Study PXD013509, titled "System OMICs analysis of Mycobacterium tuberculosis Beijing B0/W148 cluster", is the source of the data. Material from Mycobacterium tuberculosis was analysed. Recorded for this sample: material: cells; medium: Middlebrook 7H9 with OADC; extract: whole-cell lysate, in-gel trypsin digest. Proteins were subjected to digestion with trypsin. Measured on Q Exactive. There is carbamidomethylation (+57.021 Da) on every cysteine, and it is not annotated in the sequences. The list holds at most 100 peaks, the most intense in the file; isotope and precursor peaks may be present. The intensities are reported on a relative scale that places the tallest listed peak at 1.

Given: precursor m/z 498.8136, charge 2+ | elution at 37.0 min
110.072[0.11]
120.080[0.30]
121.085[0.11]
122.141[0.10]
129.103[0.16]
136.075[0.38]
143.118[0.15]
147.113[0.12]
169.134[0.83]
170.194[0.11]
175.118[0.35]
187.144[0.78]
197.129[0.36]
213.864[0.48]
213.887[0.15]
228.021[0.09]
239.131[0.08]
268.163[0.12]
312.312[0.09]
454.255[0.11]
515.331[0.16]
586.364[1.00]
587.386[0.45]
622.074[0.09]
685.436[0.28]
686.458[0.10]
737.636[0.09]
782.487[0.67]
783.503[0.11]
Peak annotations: 586.36 y6, 187.14 a2, 782.49 y8, 197.13 b2-H2O, 175.12 y1, 685.44 y7, 515.33 y5, 268.16 PVA internal
Assignment: TIPVAGAVLR
Match confidence: firm, 99%
Alternatives: n/a
PTMs: none; Chemical formula: C45H81N13O12; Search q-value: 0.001; Source protein: Oxygen sensor histidine kinase response regulator DevS/DosS (devS, P9WGK3); Protein positions: 287-296; Precursor neutral mass: 995.613 Da